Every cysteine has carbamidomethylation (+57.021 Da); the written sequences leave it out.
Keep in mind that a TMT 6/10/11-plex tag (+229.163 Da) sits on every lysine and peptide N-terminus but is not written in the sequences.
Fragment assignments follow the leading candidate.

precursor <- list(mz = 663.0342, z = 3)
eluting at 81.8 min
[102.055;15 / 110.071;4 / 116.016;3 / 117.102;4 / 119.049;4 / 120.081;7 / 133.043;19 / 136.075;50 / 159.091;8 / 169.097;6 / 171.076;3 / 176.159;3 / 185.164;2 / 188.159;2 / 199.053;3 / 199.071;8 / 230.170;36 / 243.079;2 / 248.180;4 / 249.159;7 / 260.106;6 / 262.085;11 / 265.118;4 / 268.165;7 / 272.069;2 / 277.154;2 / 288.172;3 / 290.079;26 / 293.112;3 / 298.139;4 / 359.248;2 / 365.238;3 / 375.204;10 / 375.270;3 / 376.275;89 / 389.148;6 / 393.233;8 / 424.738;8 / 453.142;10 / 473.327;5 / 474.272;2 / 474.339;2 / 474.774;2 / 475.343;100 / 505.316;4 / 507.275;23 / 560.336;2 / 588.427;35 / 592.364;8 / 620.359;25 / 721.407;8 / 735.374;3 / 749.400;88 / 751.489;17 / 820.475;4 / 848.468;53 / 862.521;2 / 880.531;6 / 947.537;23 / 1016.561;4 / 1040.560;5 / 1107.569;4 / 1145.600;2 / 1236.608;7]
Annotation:
376.275 → y1 +K
475.343 → y2 +V
588.427 → y3 +I
751.489 → y4 +Y
880.531 → y5 +E
1040.560 → y6 +C
393.233 → b1 +Y
507.275 → b2 +N
620.359 → b3 +I
749.400 → b4 +E
848.468 → b5 +V
947.537 → b6 +V
1107.569 → b7 +C
1236.608 → b8 +E
359.248 → y1-NH3
862.521 → y5-H2O
365.238 → a1
592.364 → a3
721.407 → a4
820.475 → a5
249.159 → internal-YI-CO
260.106 → internal-VC
262.085 → internal-CE-CO
265.118 → internal-EY-CO
272.069 → internal-CE-H2O
277.154 → internal-YI
290.079 → internal-CE
293.112 → internal-EY
389.148 → internal-VCE
453.142 → internal-CEY
102.055 → imm. E
133.043 → imm. C(cam)
136.075 → imm. Y
230.170 → intact tag
Best candidate: YNIEVVCEYIVK - 0.99
Elemental formula: C86[13C]8H149N17[15N]2O25S; Calculated mass: 1986.0902 Da; Precursor error: -4.7 ppm; Bond coverage: 11 of 11; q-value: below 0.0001

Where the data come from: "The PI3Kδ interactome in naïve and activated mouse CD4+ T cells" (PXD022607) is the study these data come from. Organism: Mus musculus. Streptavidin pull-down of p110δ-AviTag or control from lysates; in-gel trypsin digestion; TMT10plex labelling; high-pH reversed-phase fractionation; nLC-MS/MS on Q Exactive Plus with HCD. Experimental condition: material: CD4+ T cell blasts; extract: streptavidin affinity purification; mixed: p110δ-AviTag vs control pull-down, unstimulated vs TCR-stimulated. Enzyme used for proteolysis: trypsin. Instrument and fragmentation method: Q Exactive Plus, HCD.